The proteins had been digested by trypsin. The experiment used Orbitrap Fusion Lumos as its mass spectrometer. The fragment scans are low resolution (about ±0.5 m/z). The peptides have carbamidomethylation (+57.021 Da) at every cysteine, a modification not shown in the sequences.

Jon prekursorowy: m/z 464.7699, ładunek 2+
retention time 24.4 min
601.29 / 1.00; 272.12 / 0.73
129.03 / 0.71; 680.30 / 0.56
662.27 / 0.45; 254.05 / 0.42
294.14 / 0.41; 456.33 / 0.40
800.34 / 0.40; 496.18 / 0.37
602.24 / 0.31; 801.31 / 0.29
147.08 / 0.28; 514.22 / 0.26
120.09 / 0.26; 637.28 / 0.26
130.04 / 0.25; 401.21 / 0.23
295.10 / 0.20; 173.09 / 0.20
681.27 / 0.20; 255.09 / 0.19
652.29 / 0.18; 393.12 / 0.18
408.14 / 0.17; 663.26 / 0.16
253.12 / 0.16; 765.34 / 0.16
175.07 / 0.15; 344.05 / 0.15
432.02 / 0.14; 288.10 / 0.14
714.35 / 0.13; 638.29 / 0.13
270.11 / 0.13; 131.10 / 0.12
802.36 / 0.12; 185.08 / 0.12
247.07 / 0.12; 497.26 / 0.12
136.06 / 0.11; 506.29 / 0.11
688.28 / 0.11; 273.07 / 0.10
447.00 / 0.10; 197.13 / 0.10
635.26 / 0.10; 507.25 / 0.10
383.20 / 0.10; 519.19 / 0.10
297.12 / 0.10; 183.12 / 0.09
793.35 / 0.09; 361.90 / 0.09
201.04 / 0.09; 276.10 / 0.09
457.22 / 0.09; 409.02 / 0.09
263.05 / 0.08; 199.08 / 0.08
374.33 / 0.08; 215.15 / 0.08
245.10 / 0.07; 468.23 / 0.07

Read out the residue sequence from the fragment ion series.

The precursor is at m/z 464.7699, its charge is 2+, and its neutral mass is 927.525 Da.

y ions: C-terminus first, starting mass water plus a proton (19.018):
y1 147.08: +128.06 = K/Q
y2 294.14: +147.06 = F
y3 393.12: +98.98 = V
y4 506.29: +113.17 = L/I
y5 637.28: +130.99 = M
y6 800.34: +163.06 = Y
Delta mass, final y ion to intact peptide (MH+): 128.19 = K/Q

Calculated mass 927.525 Da; matched peptide KYMLVFK. The masses do not tell L from I or K from Q, so that choice is not read from the ladders.

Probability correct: 0.99
Annotation:
immonium F: 120.09
y1-H2O: 129.03
immonium Y: 136.06
y1: 147.08
y4(2+): 254.05
y2-H2O: 276.10
y2: 294.14
y3: 393.12
y4: 506.29
b4-NH3: 519.19
b5: 635.26
y5: 637.28
y5+i: 638.29
b6-NH3: 765.34
y6: 800.34